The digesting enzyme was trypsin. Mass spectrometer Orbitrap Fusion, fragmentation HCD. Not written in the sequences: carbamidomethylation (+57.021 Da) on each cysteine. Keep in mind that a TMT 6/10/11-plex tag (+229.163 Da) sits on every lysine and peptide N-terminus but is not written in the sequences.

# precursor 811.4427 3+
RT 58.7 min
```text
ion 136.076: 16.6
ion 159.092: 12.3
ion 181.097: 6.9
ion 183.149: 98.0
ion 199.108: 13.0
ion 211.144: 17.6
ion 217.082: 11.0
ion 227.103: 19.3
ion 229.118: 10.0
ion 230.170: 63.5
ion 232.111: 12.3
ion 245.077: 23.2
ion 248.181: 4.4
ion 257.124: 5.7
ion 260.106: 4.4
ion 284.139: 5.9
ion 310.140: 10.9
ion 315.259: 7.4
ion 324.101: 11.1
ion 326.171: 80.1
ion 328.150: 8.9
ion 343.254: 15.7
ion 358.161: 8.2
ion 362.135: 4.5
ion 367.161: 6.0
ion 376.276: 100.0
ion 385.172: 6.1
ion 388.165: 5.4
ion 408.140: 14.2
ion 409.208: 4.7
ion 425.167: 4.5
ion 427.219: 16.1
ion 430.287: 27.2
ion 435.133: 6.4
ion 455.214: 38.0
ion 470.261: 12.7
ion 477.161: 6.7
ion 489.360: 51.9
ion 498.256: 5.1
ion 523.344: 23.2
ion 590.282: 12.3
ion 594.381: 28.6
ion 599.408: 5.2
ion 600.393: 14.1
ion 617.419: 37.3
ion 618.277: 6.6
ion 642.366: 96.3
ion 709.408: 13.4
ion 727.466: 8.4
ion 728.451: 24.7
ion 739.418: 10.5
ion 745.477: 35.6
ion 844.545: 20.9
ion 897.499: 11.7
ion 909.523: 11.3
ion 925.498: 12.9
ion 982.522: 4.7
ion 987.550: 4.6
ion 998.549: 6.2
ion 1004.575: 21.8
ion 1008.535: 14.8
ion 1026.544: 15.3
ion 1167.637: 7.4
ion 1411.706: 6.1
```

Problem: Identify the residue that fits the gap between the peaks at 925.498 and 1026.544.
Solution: The gap equals 101.046 and corresponds to threonine (T), which has a residue mass of 101.048.

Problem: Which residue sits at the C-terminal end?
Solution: Residue: lysine (K).

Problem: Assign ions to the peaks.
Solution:
y1 +K 376.28
y2 +F 523.34
y3 +A 594.38
y4 +D 709.41
y6 +VT 909.52
b1 +L 343.25
b2 +S 430.29
b4 +PD 642.37
b5 +P 739.42
b6 +W 925.50
b7 +T 1026.54
b7-H2O 1008.54
a1 315.26
a6 897.50
a7 998.55
internal PDP 310.14
internal TPE 328.15
internal PETG 385.17
internal PETGL 498.26
immonium W 159.09
whole tag 230.17

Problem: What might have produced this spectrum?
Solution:
  LSPDPWTPETGLVTDAFK, 0.99

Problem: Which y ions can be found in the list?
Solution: y1, y2, y3, y4 and y6.